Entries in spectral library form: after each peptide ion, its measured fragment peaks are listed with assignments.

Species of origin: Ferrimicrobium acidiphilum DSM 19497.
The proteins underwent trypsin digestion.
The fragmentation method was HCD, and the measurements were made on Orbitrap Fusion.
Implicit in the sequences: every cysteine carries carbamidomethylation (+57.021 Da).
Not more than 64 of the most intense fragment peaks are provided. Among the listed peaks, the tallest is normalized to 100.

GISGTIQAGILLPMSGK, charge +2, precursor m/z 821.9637
136.075 2
143.117 3 a2
171.112 2 b2
175.118 2
204.135 2 y2
233.165 23
235.144 2
246.109 2 int. SGT
261.160 10
272.088 3
291.166 5 y3
320.160 2
341.181 2
370.209 2 int. IQAG
371.156 3
376.189 16
388.219 2 a5
398.204 6 b5-H2O
416.214 2 b5
419.158 2
463.221 3
477.242 13
483.294 2
501.243 2
502.252 2
511.287 4 b6-H2O
519.261 40 y5
521.258 2
532.243 4
544.275 2
550.250 2
631.309 2
632.344 9 y6
639.339 2
663.323 24
704.336 2
710.388 2 b8-H2O
728.398 3 b8
745.430 8 y7
776.408 27
851.393 2
858.518 2 y8
915.536 14 y9
939.470 21
978.482 2
979.469 2
986.573 13 y10
996.493 100
1095.560 35
1096.590 4
1097.608 6 y11-NH3
1114.633 11 y11
1164.590 2
1182.592 26
1210.614 3
1227.717 5 y12
1228.726 5 y12 13C
1269.625 26
1366.647 4
1367.619 2
1380.714 2
1384.653 61
1473.807 2
1497.743 2
Estimated confidence: almost certain

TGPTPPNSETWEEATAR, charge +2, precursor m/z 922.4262
171.112 2 int. PT-CO
181.096 2 int. PT-H2O
181.130 1
199.107 2 int. PT
225.774 1
256.128 2 b3
311.173 2
329.180 1 a4
339.165 6 b4-H2O
357.176 6 b4
418.238 2 y4
436.218 1 b5-H2O
454.231 2 b5
548.297 1
676.317 1 y6
696.320 1
735.344 2 b8-NH3
735.831 3 y13-NH3²⁺
744.342 100 y13²⁺
834.380 2 y15-H2O²⁺
837.875 1
843.394 7 y15²⁺
843.895 10 y15²⁺ 13C
862.411 2 y7
863.396 1 b9-H2O
871.902 3 y16²⁺
872.403 4 y16²⁺ 13C
882.418 1
900.921 3
904.909 3
913.423 10 precursor-H2O²⁺
963.449 3 y8
1092.511 3 y9
1179.530 4 y10
1294.587 1
1390.624 13 y12
1470.647 1 y13-NH3
1471.618 1
1487.678 35 y13
1588.715 3 y14
Estimated confidence: almost certain